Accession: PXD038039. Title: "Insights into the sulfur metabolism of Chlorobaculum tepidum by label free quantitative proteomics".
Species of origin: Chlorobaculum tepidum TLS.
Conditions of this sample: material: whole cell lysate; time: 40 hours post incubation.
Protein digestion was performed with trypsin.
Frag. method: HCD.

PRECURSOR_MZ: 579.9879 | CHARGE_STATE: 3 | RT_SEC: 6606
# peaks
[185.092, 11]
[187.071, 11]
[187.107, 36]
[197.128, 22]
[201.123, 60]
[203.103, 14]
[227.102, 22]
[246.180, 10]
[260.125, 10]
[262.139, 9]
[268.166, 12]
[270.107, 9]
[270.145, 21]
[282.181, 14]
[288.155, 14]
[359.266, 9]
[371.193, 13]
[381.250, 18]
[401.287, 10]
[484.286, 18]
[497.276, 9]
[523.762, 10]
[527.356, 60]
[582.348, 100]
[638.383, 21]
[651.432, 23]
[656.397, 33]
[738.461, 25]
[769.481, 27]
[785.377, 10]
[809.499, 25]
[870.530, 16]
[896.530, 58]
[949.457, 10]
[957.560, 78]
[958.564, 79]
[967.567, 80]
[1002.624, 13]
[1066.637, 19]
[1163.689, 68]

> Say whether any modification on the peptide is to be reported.
No, there is none to report.

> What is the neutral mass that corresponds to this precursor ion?
Computed: 1736.942 Da. Method: (m/z − 1.00728) × 3.

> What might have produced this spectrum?
SVTTGEPVASASHILIR (prob. 99%)

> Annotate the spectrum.
- y3, 401.287
- y5, 651.432
- y6, 738.461
- y7, 809.499
- y8, 896.530
- y9, 967.567
- y9^2, 484.286
- y10, 1066.637
- y11, 1163.689
- y11^2, 582.348
- b2, 187.107
- b3, 288.155
- b3-H2O, 270.145
- b4-H2O, 371.193
- int(TT-H2O), 185.092
- int(GE), 187.071
- int(PV), 197.128
- int(VT), 201.123
- int(TT), 203.103
- int(EP), 227.102
- int(TTG), 260.125
- int(PVA), 268.166